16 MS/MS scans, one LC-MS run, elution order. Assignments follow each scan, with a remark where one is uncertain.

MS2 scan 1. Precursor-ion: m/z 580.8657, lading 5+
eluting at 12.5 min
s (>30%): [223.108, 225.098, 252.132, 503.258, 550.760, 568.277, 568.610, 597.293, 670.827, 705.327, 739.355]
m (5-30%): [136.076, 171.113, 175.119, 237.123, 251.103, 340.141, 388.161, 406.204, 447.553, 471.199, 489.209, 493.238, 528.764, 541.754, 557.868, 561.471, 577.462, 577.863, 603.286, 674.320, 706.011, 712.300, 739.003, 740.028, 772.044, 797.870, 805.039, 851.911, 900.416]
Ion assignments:
175.119 → y1 +R
406.204 → y4 +SSG
503.258 → y5 +P
252.132 → y5(2+)
900.416 → y9
528.764 → y10(2+) +R
597.293 → y11(2+) +H
670.827 → y12(2+) +F
447.553 → y12(3+)
739.355 → y13(2+) +H
493.238 → y13(3+)
851.911 → y15(2+) +PQ
568.277 → y15(3+)
225.098 → b2 +HS
388.161 → b3 +Y
489.209 → b4 +T
712.300 → b12(2+)
471.199 → b4-H2O
550.760 → b10-H3PO4(2+)
577.462 → parent-NH3(5+)
223.108 → internal-SY-CO
251.103 → internal-SY
136.076 → imm(Y)
568.610 → y15(3+) isotope
Potential peptides: {"HSYTPTTSRS(ph)PQHFHRPGNEPSSGR": 0.75, "HSYTPTTS(ph)RSPQHFHRPGNEPSSGR": 0.10, "HSYTPT(ph)TSRSPQHFHRPGNEPSSGR": 0.05, "HSYTPTT(ph)SRSPQHFHRPGNEPSSGR": 0.05}
Same sequence; the site is what is uncertain.

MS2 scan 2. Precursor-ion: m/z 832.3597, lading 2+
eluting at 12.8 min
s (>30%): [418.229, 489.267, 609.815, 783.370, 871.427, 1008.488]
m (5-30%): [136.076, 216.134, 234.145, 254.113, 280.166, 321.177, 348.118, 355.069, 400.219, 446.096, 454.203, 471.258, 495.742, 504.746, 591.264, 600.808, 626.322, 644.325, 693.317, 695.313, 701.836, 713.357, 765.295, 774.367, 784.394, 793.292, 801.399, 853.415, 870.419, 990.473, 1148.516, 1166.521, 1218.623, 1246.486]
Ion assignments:
234.145 → y2 +SK
321.177 → y3 +S
418.229 → y4 +P
489.267 → y5 +A
626.322 → y6 +H
713.357 → y7 +S
784.394 → y8 +A
871.427 → y9 +S
1008.488 → y10 +H
504.746 → y10(2+)
1218.623 → y12 +PL
609.815 → y12(2+)
693.317 → y13(2+) +S(ph)
446.096 → b3 +YDS(ph)
793.292 → b6 +PLH
1246.486 → b11
216.134 → y2-H2O
400.219 → y4-H2O
471.258 → y5-H2O
853.415 → y9-H2O
990.473 → y10-H2O
495.742 → y10-H2O(2+)
600.808 → y12-H2O(2+)
644.325 → y13-H3PO4(2+)
701.836 → y14-H3PO4(2+)
348.118 → b3-H3PO4
695.313 → b6-H3PO4
1148.516 → b11-H3PO4
765.295 → a6
783.370 → parent-H3PO4(2+)
136.076 → imm(Y)
Potential peptides: {"YDS(ph)PLHSASHAPSSK": 0.99}

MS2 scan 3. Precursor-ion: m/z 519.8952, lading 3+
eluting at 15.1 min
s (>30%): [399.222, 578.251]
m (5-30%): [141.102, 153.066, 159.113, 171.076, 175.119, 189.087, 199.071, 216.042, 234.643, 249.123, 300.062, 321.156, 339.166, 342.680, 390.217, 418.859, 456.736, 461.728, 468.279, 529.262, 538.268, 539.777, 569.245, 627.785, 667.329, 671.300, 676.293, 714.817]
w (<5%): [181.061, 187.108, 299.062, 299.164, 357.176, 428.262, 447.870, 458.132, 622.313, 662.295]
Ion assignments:
175.119 → y1 +R
468.279 → y3 +HR
234.643 → y3(2+)
299.164 → y4(2+) +E
342.680 → y5(2+) +S
399.222 → y6(2+) +I
456.736 → y7(2+) +D
578.251 → y8(2+) +Y(ph)
627.785 → y9(2+) +V
418.859 → y9(3+)
671.300 → y10(2+) +S
447.870 → y10(3+)
714.817 → y11(2+) +S
667.329 → y5-NH3
390.217 → y6-H2O(2+)
569.245 → y8-H2O(2+)
662.295 → y10-H2O(2+)
199.071 → b2-H2O
189.087 → a2
159.113 → internal-SV-CO
187.108 → internal-SV
458.132 → internal-VY(ph)D
216.042 → imm(Y(ph))
Potential peptides: {"ESSVY(ph)DISEHRR": 0.95}

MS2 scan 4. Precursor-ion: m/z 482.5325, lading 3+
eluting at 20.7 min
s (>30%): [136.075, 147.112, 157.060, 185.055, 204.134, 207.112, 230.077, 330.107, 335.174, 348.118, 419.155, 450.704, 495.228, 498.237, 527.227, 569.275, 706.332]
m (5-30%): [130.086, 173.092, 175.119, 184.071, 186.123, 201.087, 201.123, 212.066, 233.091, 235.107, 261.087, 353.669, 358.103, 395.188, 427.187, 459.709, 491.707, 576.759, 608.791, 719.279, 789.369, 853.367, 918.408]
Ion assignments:
147.112 → y1 +K
204.134 → y2 +G
335.174 → y3 +M
498.237 → y4 +Y
569.275 → y5 +A
706.332 → y6 +H
353.669 → y6(2+)
853.367 → y7 +M(ox)
427.187 → y7(2+)
491.707 → y8(2+) +E
527.227 → y9(2+) +A
230.077 → b2 +NN(deam)
130.086 → y1-NH3
186.123 → y2-H2O
789.369 → y7-CH4SO
395.188 → y7-CH4SO(2+)
918.408 → y8-CH4SO
459.709 → y8-CH4SO(2+)
495.228 → y9-CH4SO(2+)
212.066 → b2-H2O
173.092 → internal-AE-CO
201.087 → internal-AE
207.112 → internal-YA-CO
235.107 → internal-YA
136.075 → imm(Y)
Potential peptides: {"NN(deam)YAEM(ox)HAYMGK": 0.50, "N(deam)NYAEM(ox)HAYMGK": 0.45}
Same sequence; the site is what is uncertain.

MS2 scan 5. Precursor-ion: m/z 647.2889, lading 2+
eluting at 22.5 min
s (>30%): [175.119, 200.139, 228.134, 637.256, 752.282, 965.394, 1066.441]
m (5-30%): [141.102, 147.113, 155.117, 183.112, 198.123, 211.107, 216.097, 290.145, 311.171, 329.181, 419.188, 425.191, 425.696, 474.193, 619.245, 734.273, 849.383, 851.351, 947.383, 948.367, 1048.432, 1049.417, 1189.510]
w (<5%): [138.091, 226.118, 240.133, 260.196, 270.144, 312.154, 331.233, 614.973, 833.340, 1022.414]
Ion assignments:
175.119 → y1 +R
290.145 → y2 +D
419.188 → y3 +E
637.256 → y4 +W(diox)
752.282 → y5 +D
851.351 → y6 +V
965.394 → y7 +N
1066.441 → y8 +T
228.134 → b2 +NL
329.181 → b3 +T
619.245 → y4-H2O
734.273 → y5-H2O
833.340 → y6-H2O
947.383 → y7-H2O
948.367 → y7-NH3
474.193 → y7-H2O(2+)
1048.432 → y8-H2O
1049.417 → y8-NH3
211.107 → b2-NH3
311.171 → b3-H2O
312.154 → b3-NH3
200.139 → a2
216.097 → internal-TN
Potential peptides: {"NLTNVDW(diox)EDR": 0.90}

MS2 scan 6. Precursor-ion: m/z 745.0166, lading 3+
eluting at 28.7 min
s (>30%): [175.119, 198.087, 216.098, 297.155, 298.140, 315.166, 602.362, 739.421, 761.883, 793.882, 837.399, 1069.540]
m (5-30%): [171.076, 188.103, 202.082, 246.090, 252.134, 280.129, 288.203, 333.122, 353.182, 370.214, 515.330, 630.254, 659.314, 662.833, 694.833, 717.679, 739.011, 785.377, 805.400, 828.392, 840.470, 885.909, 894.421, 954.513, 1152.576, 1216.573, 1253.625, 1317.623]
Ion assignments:
175.119 → y1 +R
288.203 → y2 +L
515.330 → y4 +NI
602.362 → y5 +S
739.421 → y6 +H
370.214 → y6(2+)
840.470 → y7 +T
954.513 → y8 +N
1069.540 → y9 +N(deam)
1216.573 → y10 +M(ox)
1317.623 → y11 +T
659.314 → y11(2+)
694.833 → y12(2+) +A
793.882 → y14(2+) +PT
837.399 → y15(2+) +S
894.421 → y16(2+) +N
216.098 → b2 +QS
315.166 → b3 +V
1152.576 → y10-CH4SO
1253.625 → y11-CH4SO
662.833 → y12-CH4SO(2+)
761.883 → y14-CH4SO(2+)
785.377 → y14-NH3(2+)
805.400 → y15-CH4SO(2+)
828.392 → y15-H2O(2+)
885.909 → y16-NH3(2+)
198.087 → b2-H2O
297.155 → b3-H2O
298.140 → b3-NH3
630.254 → b6-NH3
188.103 → a2
739.011 → parent-H2O(3+)
202.082 → internal-NS
246.090 → internal-MN
333.122 → internal-MNS
Potential peptides: {"QSVMNSPTATM(ox)N(deam)NTHSNILR": 0.95, "QSVMNSPTATM(ox)NN(deam)THSNILR": 0.05}
Same sequence; the site is what is uncertain.

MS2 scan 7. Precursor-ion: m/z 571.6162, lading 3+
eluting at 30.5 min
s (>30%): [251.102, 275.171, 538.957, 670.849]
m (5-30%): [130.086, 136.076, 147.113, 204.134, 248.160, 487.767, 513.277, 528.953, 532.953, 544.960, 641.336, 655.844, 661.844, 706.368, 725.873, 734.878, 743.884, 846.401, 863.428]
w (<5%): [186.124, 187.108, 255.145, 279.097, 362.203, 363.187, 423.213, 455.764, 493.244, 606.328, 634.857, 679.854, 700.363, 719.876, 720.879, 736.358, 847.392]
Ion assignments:
147.113 → y1 +K
204.134 → y2 +G
275.171 → y3 +A
487.767 → y9(2+)
130.086 → y1-NH3
186.124 → y2-H2O
187.108 → y2-NH3
641.336 → b7-H3PO4
455.764 → b9-H3PO4(2+)
513.277 → b10-H3PO4(2+)
670.849 → b13-H3PO4(2+)
706.368 → b14-H3PO4(2+)
734.878 → b15-H3PO4(2+)
538.957 → parent-H3PO4(3+)
Potential peptides: {"RGALSSS(ph)LRDLSDAGK": 0.40, "RGALS(ph)SSLRDLSDAGK": 0.30, "RGALSS(ph)SLRDLSDAGK": 0.15}
Same sequence; the site is what is uncertain.

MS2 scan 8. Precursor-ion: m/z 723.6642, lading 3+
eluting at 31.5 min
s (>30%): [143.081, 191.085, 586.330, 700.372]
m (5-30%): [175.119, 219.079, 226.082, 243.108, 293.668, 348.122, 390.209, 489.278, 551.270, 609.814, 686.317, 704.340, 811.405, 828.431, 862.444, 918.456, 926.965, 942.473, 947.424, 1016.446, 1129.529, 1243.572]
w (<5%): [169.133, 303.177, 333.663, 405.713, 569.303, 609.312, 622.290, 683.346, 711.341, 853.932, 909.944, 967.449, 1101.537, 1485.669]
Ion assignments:
175.119 → y1 +R
303.177 → y2 +Q
390.209 → y3 +S
489.278 → y4 +V
586.330 → y5 +P
293.668 → y5(2+)
700.372 → y6 +N
828.431 → y7 +Q
942.473 → y8 +N
219.079 → b2 +SM
348.122 → b3 +E
704.340 → b6 +SLR
947.424 → b8 +QD
569.303 → y5-NH3
683.346 → y6-NH3
811.405 → y7-NH3
405.713 → y7-H2O(2+)
862.444 → y15-H3PO4(2+)
926.965 → y16-H3PO4(2+)
967.449 → y16-NH3(2+)
1016.446 → b9-H3PO4
1129.529 → b10-H3PO4
1243.572 → b11-H3PO4
622.290 → b11-H3PO4(2+)
1485.669 → b13-H3PO4
191.085 → a2
243.108 → internal-NQ
Potential peptides: {"SMESLRQDS(ph)LNQNPVSQR": 0.99}

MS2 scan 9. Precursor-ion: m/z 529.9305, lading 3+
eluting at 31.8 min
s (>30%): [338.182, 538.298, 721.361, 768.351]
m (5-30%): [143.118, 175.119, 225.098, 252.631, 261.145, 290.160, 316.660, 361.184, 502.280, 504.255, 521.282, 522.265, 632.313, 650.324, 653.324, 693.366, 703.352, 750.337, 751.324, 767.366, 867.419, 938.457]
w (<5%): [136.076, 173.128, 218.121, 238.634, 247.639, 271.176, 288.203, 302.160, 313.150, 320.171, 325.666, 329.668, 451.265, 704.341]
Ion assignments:
175.119 → y1 +R
288.203 → y2 +L
451.265 → y3 +Y
538.298 → y4 +S
653.324 → y5 +D
768.351 → y6 +N(deam)
867.419 → y7 +V
938.457 → y8 +A
225.098 → b2 +HS
338.182 → b3 +L
218.121 → b4(2+) +P
522.265 → b5 +S
650.324 → b6 +Q
325.666 → b6(2+)
721.361 → b7 +A
361.184 → b7(2+)
271.176 → y2-NH3
750.337 → y6-H2O
751.324 → y6-NH3
320.171 → b3-H2O
504.255 → b5-H2O
252.631 → b5-H2O(2+)
632.313 → b6-H2O
316.660 → b6-H2O(2+)
703.352 → b7-H2O
704.341 → b7-NH3
693.366 → a7
313.150 → internal-PSQ
136.076 → imm(Y)
Potential peptides: {"HSLPSQAVN(deam)DSYLR": 0.99}

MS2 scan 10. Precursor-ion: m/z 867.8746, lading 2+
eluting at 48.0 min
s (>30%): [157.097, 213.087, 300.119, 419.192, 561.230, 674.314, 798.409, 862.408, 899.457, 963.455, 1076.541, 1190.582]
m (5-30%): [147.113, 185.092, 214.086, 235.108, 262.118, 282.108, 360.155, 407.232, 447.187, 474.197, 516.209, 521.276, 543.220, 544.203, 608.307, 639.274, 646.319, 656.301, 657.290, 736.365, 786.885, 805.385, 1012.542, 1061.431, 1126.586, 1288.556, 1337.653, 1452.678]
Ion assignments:
147.113 → y1 +K
407.232 → y3 +M(ox)L
521.276 → y4 +N
608.307 → y5 +S
736.365 → y6 +Q
1061.431 → y9 +TGS(ph)
1288.556 → y11 +NL
185.092 → b2 +SP
300.119 → b3 +D
447.187 → b4 +F
561.230 → b5 +N
674.314 → b6 +L
805.385 → y7-H3PO4
862.408 → y8-H3PO4
963.455 → y9-H3PO4
1076.541 → y10-H3PO4
1190.582 → y11-H3PO4
1337.653 → y12-H3PO4
1452.678 → y13-H3PO4
282.108 → b3-H2O
543.220 → b5-H2O
544.203 → b5-NH3
656.301 → b6-H2O
657.290 → b6-NH3
157.097 → a2
419.192 → a4
646.319 → a6
213.087 → internal-PD
262.118 → internal-FN
360.155 → internal-PDF
474.197 → internal-PDFN
Potential peptides: {"SPDFNLTGS(ph)QSNM(ox)LK": 0.98}

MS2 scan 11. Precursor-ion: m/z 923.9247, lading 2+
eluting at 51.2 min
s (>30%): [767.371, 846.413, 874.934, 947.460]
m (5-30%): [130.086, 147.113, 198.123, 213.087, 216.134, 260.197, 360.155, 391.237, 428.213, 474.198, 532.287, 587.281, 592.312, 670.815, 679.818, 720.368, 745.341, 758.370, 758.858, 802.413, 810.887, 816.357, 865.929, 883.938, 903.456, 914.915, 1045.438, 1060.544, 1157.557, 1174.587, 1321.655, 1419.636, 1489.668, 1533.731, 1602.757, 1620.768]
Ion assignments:
147.113 → y1 +K
260.197 → y2 +L
391.237 → y3 +M
592.312 → y5 +SN
720.368 → y6 +Q
1045.438 → y9 +TGS(ph)
1419.636 → y12 +FNL
816.357 → y14(2+) +PD
216.134 → b2 +KS
428.213 → b4 +PD
802.413 → b7 +FNL
903.456 → b8 +T
130.086 → y1-NH3
846.413 → y8-H3PO4
947.460 → y9-H3PO4
1060.544 → y10-H3PO4
1174.587 → y11-H3PO4
1321.655 → y12-H3PO4
1533.731 → y14-H3PO4
767.371 → y14-H3PO4(2+)
1620.768 → y15-H3PO4
810.887 → y15-H3PO4(2+)
198.123 → b2-H2O
1157.557 → b11-H3PO4
679.818 → b13-H3PO4(2+)
1489.668 → b14-H3PO4
745.341 → b14-H3PO4(2+)
1602.757 → b15-H3PO4
874.934 → parent-H3PO4(2+)
914.915 → parent-H2O(2+)
213.087 → internal-PD
360.155 → internal-PDF
474.198 → internal-PDFN
587.281 → internal-PDFNL
Potential peptides: {"KSPDFNLTGS(ph)QSNMLK": 0.95}

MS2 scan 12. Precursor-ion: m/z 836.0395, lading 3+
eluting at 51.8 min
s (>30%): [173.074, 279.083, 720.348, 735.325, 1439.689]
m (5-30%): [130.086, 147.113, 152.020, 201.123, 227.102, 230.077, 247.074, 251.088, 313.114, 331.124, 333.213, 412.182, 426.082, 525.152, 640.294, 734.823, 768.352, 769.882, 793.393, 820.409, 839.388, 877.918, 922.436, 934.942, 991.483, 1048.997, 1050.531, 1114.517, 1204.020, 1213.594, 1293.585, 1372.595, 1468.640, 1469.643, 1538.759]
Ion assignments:
147.113 → y1 +K
333.213 → y3 +SV
793.393 → y7
922.436 → y8 +E
1050.531 → y9 +K
1213.594 → y10 +Y
1439.689 → y12 +PE
720.348 → y12(2+)
1538.759 → y13 +V
769.882 → y13(2+)
820.409 → y14(2+) +T
877.918 → y15(2+) +D
934.942 → y16(2+) +N
991.483 → y17(2+) +L
1048.997 → y18(2+) +D
130.086 → y1-NH3
201.123 → internal-TV
227.102 → internal-PE
230.077 → internal-ND
313.114 → internal-NDT-H2O
331.124 → internal-NDT
Potential peptides: {"VC(cam)M(ox)DLNDTVPEYKETTEESVK selected as M+3": 0.90}

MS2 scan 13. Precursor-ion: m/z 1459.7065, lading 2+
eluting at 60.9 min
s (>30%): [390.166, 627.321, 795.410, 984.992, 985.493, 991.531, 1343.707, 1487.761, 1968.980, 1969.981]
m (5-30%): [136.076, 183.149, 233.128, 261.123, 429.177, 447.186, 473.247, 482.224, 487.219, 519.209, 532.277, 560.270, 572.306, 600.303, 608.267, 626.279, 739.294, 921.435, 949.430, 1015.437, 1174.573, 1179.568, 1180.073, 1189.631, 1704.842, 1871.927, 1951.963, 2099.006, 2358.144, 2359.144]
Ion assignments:
473.247 → y5
627.321 → y7 +PG
795.410 → y9 +PA
991.531 → y11 +PV
1189.631 → y13 +PT
1343.707 → y15 +PG
1487.761 → y17 +GS
1871.927 → y21
1968.980 → y22 +P
984.992 → y22(2+)
2358.144 → y25 +PYE
1179.568 → y25(2+)
447.186 → b4
560.270 → b5 +L
949.430 → b8 +PYE
1951.963 → y22-NH3
429.177 → b4-H2O
532.277 → a5
921.435 → a8
233.128 → internal-YP-CO
261.123 → internal-YP
390.166 → internal-PYE
482.224 → internal-PPATD
487.219 → internal-PYEP
600.303 → internal-PLPYE
136.076 → imm(Y)
985.493 → y22(2+) isotope
1180.073 → y25(2+) isotope
1969.981 → y22 isotope
2359.144 → y25 isotope
Potential peptides: {"EGYPLPYEPPATDGSPGPTPVPAPGPGSGR selected as M+1": 0.90}

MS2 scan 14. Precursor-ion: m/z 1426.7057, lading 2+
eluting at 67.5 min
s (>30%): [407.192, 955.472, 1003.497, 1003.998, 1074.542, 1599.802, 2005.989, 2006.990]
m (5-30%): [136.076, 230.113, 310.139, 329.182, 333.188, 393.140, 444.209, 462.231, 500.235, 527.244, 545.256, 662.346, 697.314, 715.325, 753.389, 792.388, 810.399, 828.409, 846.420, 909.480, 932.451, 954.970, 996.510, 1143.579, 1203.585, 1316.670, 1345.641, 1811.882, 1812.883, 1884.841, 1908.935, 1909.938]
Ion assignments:
333.188 → y3 +TGR
462.231 → y4 +E
662.346 → y6 +TV
1074.542 → y10
1203.585 → y11 +E
1316.670 → y12 +L
1599.802 → y14 +PW
1811.882 → y16 +PD
1908.935 → y17 +P
954.970 → y17(2+)
2005.989 → y18 +P
1003.497 → y18(2+)
230.113 → b2 +TQ
329.182 → b3 +V
444.209 → b4 +D
545.256 → b5 +T
846.420 → b8 +STL
527.244 → b5-H2O
715.325 → b7-H2O
828.409 → b8-H2O
310.139 → internal-PPD
407.192 → internal-PPPD
955.472 → y17(2+) isotope
1003.998 → y18(2+) isotope
1812.883 → y16 isotope
1909.938 → y17 isotope
2006.990 → y18 isotope
Potential peptides: {"TQVDTSTLPPPDPWLEPSLDTVETGR selected as M+1": 0.99}

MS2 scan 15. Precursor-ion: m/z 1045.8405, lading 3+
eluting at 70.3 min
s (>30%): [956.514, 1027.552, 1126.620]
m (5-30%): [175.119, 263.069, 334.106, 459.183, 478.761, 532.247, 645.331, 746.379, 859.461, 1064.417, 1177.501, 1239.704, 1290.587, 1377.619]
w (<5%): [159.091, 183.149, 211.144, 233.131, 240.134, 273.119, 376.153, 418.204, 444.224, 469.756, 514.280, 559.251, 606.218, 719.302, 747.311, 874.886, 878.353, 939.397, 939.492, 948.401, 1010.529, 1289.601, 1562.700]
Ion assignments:
175.119 → y1 +R
418.204 → y3 +NE
532.247 → y4 +N
645.331 → y5 +I
746.379 → y6 +T
859.461 → y7 +L
956.514 → y8 +P
478.761 → y8(2+)
1027.552 → y9 +A
514.280 → y9(2+)
1126.620 → y10 +V
1239.704 → y11 +I
444.224 → b3 +KEW
559.251 → b4 +N(deam)
747.311 → b6 +GM
878.353 → b7 +M
1064.417 → b9 +GE
1177.501 → b10 +L
1290.587 → b11 +L
1377.619 → b12 +S
1562.700 → b14 +GQ
874.886 → b16(2+) +AD
948.401 → b17(2+) +M(ox)
939.492 → y8-NH3
469.756 → y8-H2O(2+)
1010.529 → y9-NH3
240.134 → b2-H2O
459.183 → b8-H2O(2+)
939.397 → b17-H2O(2+)
183.149 → internal-PL-CO
211.144 → internal-PL
263.069 → internal-DM(ox)
273.119 → internal-SGQ
334.106 → internal-ADM(ox)
376.153 → internal-DM(ox)I
159.091 → imm(W)
Potential peptides: {"KEWN(deam)GMMGELLSGQADM(ox)IVAPLTINNER selected as M+1": 0.90}

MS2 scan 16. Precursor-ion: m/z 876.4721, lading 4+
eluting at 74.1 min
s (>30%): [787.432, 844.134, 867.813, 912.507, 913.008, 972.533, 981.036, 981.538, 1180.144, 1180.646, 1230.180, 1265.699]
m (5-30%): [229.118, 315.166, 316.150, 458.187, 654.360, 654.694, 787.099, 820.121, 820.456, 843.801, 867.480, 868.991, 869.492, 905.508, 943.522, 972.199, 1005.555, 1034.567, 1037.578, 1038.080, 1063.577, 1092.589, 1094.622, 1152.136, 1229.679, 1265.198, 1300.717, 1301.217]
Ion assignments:
868.991 → y18(2+)
912.507 → y19(2+) +S
981.036 → y20(2+) +H
654.360 → y20(3+)
1037.578 → y21(2+) +L
1180.144 → y24(2+) +GDL
787.099 → y24(3+)
1229.679 → y25(2+) +V
820.121 → y25(3+)
1265.198 → y26(2+) +A
843.801 → y26(3+)
1300.717 → y27(2+) +A
867.480 → y27(3+)
972.199 → y30(3+) +SNL
229.118 → b2 +LN(deam)
316.150 → b3 +S
315.166 → internal-SNL
654.694 → y20(3+) isotope
787.432 → y24(3+) isotope
820.456 → y25(3+) isotope
844.134 → y26(3+) isotope
869.492 → y18(2+) isotope
913.008 → y19(2+) isotope
981.538 → y20(2+) isotope
1038.080 → y21(2+) isotope
1180.646 → y24(2+) isotope
1230.180 → y25(2+) isotope
1265.699 → y26(2+) isotope
1301.217 → y27(2+) isotope
Potential peptides: {"LN(deam)SSSVSNLAAVGDLLHSSQASLTAALGLRPAPAGR": 0.85}

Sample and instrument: The sample under study is from Mus musculus. The sample: genotype: PSD95-GFP knock-in, Cre in CaMKII excitatory neurons; neuron type: excitatory; extract: GFP nanobody pull-down of PSD95 complexes. Protease used: trypsin. Note that the data were acquired on LTQ with HCD fragmentation.